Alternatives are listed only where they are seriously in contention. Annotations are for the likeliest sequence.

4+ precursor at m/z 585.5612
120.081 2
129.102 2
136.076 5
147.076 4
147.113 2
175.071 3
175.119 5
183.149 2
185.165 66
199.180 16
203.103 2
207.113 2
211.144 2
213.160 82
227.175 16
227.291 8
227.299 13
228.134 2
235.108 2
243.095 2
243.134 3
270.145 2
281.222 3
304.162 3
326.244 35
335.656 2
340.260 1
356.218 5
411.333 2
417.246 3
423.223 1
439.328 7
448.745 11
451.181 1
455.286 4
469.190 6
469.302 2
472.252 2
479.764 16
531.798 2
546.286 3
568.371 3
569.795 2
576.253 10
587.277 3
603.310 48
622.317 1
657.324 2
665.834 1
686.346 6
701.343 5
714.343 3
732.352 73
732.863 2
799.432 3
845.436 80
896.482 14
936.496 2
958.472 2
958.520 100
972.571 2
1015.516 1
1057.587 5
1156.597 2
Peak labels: {"129.102": "y1-H2O", "147.076": "a2", "147.113": "y1", "175.071": "b2", "270.145": "b3-H2O", "448.745": "y8 2+", "472.252": "y4", "587.277": "y5", "622.317": "b11 2+", "657.324": "b12-NH3 2+", "665.834": "b12 2+", "686.346": "y6", "799.432": "y7", "896.482": "y8", "1015.516": "b9"}
Match: SSLNLRETNLDSLPLVDTHSK
Match probability: 90%
PTMs: none
Precursor error: +1.2 ppm
Matched intensity: 8%
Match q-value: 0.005
Organism: Homo sapiens
Observed mass: 2338.216 Da
Order not shown by the fragments: L3-N9, L10-D11, T18-S20

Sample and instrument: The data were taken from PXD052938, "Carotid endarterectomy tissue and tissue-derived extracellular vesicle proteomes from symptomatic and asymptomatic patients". Organism of origin: Homo sapiens. Proteolysis: trypsin. Instrument = Orbitrap Exploris 480; fragmentation = HCD.